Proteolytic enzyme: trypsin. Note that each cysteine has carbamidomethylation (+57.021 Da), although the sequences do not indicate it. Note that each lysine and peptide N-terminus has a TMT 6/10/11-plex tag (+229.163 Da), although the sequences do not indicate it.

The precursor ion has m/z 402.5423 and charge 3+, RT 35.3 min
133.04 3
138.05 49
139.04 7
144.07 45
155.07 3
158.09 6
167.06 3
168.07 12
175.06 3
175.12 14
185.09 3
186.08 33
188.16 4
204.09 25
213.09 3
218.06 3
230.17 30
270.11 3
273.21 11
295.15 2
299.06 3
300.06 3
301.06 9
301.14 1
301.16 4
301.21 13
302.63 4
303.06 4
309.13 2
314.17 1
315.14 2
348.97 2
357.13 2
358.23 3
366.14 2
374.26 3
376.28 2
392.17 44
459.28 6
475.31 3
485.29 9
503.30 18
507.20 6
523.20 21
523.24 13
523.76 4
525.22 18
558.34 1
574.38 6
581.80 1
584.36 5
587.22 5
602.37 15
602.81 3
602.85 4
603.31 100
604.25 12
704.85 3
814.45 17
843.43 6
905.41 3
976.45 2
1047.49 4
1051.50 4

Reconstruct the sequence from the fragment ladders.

In neutral form, the 3+ precursor at m/z 402.5423 has a mass of 1204.605 Da.

Reading the y ions from the C-terminus, with water plus a proton (19.018) as the start:
y1 175.12: +156.10 = R
y3 392.17: +217.05 = possibly C(+57.02) + G (order not shown)
y4 507.20: +115.03 = D
y5 604.25: +97.05 = P
y 905.41: +301.16 = a stretch that the mass alone does not identify
From the end of the y ladder to the whole peptide (MH+): 300.20 = A with the terminal +229.16

b ions, from the N-terminus, starting at a proton (1.007):
b1 301.21: +300.20 = A with the terminal +229.16
b3 503.30: +202.09 = possibly A + M, or T + T (order not shown)
b4 602.37: +99.07 = V
b6 814.45: +212.08 = possibly D + P (order not shown)
Last b ion to whole peptide (MH+, less water): 373.15 = a stretch that the mass alone does not identify

The steps fix A(202.09 Da)VPD(217.05 Da)R, where a mass stands for residues that they leave open.

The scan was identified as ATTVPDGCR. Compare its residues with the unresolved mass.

- TT: calculated 202.095, observed 202.09
- GC[+57.0215]: calculated 217.052, observed 217.05
The whole peptide comes to 1204.607 Da, against 1204.605 measured.

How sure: 0.98
Labelled peaks:
133.04 Imm-C(cam)
158.09 y1-17
175.12 y1
230.17 whole tag
270.11 int. PDG
273.21 a1
301.21 b1
302.63 y5(2+)
374.26 a2
392.17 y3
475.31 a3
485.29 b3-18
503.30 b3
507.20 y4
574.38 a4
584.36 b4-18
587.22 y5-17
602.37 b4
603.31 parent(2+)
604.25 y5
814.45 b6
905.41 y8